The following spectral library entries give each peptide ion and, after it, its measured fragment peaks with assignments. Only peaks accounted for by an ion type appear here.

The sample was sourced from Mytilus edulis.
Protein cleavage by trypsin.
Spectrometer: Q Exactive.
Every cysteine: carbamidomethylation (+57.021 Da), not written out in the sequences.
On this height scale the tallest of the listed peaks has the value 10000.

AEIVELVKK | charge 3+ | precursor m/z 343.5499
BEGIN PEAKS
(86.097,10000) = immonium L/I
(129.102,5479) = y1-H2O
(72.081,3882) = immonium V
(173.092,3777) = a2
(102.055,3660) = immonium E
(84.081,3125) = immonium K-NH3
(185.164,3018) = internal-IV-CO
(616.400,2374) = y5
(715.469,2188) = y6
(215.139,2036) = internal-EI-CO
(275.207,2032) = y2
(147.113,1813) = y1
(201.087,1550) = b2
(243.133,1344) = internal-EI
(84.045,1295) = immonium E-H2O
(229.118,1287) = internal-VE
(201.123,1247) = internal-VE-CO
(130.086,1141) = y1-NH3
(374.275,965) = y3
(213.159,956) = internal-IV
(487.360,836) = y4
(228.170,699) = internal-VK
(598.391,629) = y5-H2O
(257.196,490) = y2-H2O
(358.239,315) = y6 2+
(74.060,298) = y1 2+
(299.697,259) = y5-H2O 2+
(470.293,190) = y8-H2O 2+
(225.123,169) = internal-EI-H2O
END PEAKS
Posterior probability: 0.99

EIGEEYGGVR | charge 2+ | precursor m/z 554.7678
BEGIN PEAKS
(866.399,10000) = y8
(215.139,8535) = a2
(551.293,5278) = y5
(680.335,4302) = y6
(86.097,4055) = immonium L/I
(187.071,4038) = internal-GE
(388.229,3936) = y4
(102.055,2252) = a1
(84.045,1938) = immonium E-H2O
(225.123,1830) = b2-H2O
(129.102,1631) = internal-GV-CO
(175.118,1625) = y1
(136.076,1118) = immonium Y
(159.076,954) = internal-GE-CO
(662.322,940) = y6-H2O
(316.114,920) = internal-GEE
(809.374,889) = y7
(243.133,665) = b2
(298.103,625) = internal-GEE-H2O
(371.203,598) = y4-NH3
(848.384,577) = y8-H2O
(331.208,569) = y3
(849.372,438) = y8-NH3
(276.152,427) = y5 2+
(158.092,419) = y1-NH3
(314.180,418) = y3-NH3
(282.144,337) = b3-H2O
(534.266,231) = y5-NH3
(411.186,230) = b4-H2O
(791.361,226) = y7-H2O
(278.112,189) = internal-YGG
(157.096,187) = internal-GV
(214.117,166) = internal-GGV
END PEAKS
Posterior probability: 0.99

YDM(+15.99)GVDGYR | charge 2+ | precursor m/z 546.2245
BEGIN PEAKS
(136.075,10000) = immonium Y
(666.317,5532) = y6
(395.202,4600) = y3
(510.228,3167) = y4
(175.118,2323) = y1
(749.355,2208) = y7-CH4SO
(864.380,2061) = y8-CH4SO
(279.096,1509) = b2
(251.102,1061) = a2
(609.295,1049) = y5
(928.376,1004) = y8
(158.092,587) = y1-NH3
(88.039,575) = immonium D
END PEAKS
Posterior probability: 0.99

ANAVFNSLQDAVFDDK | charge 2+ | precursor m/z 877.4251
BEGIN PEAKS
(257.124,10000) = b3
(186.087,7201) = b2
(1398.661,5109) = y12
(524.235,3743) = y4
(694.344,3632) = y6
(1251.584,2429) = y11
(129.102,2393) = y1-H2O
(356.191,2386) = b4
(1137.557,2353) = y10
(1050.514,2327) = y9
(623.305,2209) = y5
(809.371,2142) = y7
(377.167,1389) = y3
(262.141,1304) = y2
(130.086,1227) = y1-NH3
(1234.565,1081) = y11-NH3
(1381.641,975) = y12-NH3
(937.434,953) = y8
(169.061,821) = b2-NH3
(147.112,731) = y1
(339.166,712) = b4-NH3
(315.165,629) = internal-NSL
END PEAKS
Posterior probability: 0.99

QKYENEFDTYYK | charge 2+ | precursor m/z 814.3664
BEGIN PEAKS
(129.102,10000) = y1-H2O
(136.075,6846) = immonium Y
(239.149,6533) = b2-H2O
(1371.568,6055) = y10
(310.175,5708) = y2
(240.133,4709) = b2-NH3
(574.284,4111) = y4
(1208.510,3230) = y9
(147.112,3032) = y1
(836.378,2993) = y6
(805.357,2874) = parent-H2O 2+
(1079.461,2761) = y8
(473.237,2311) = y3
(130.086,2013) = y1-NH3
(1300.547,1886) = b10-H2O
(689.312,1873) = y5
(403.195,1820) = b3-NH3
(965.413,1720) = y7
(1036.431,1659) = b8-H2O
(532.237,1405) = b4-NH3
(265.117,1333) = internal-TY
(420.223,1172) = b3
(750.333,1046) = y11 2+
(1301.535,1011) = b10-NH3
(1190.494,1009) = y9-H2O
(244.091,916) = internal-EN
(292.165,886) = y2-H2O
(293.112,881) = internal-YE
(1062.440,821) = y8-NH3
(120.080,727) = immonium F
(646.277,597) = b5-NH3
(921.406,422) = b7-H2O
(536.196,396) = internal-YENE
(364.151,394) = internal-FDT
(1354.546,392) = y10-NH3
END PEAKS
Posterior probability: 0.99